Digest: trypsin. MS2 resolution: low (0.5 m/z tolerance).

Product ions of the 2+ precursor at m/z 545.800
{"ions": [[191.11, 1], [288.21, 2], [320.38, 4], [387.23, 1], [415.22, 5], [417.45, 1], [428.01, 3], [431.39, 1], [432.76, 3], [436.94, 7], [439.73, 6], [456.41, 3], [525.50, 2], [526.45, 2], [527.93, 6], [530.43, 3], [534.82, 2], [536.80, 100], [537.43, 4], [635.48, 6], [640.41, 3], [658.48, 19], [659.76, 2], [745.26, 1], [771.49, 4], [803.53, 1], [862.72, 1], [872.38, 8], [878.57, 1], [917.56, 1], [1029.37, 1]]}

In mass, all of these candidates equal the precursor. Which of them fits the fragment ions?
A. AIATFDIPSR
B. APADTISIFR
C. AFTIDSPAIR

C, peptide AFTIDSPAIR. Matched b and y ions: 0 for A, 2 for B and 10 for C.

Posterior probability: 99%
Peak labels: 288.21 y2 | 456.41 y4 | 658.48 y6 | 771.49 y7 | 872.38 y8 | 436.94 y8^2 | 320.38 b3 | 635.48 b6 | 803.53 b8 | 525.50 y5-H2O | 640.41 y6-H2O | 428.01 y8-H2O^2 | 415.22 b4-H2O | 530.43 b5-H2O | 536.80 precursor-H2O^2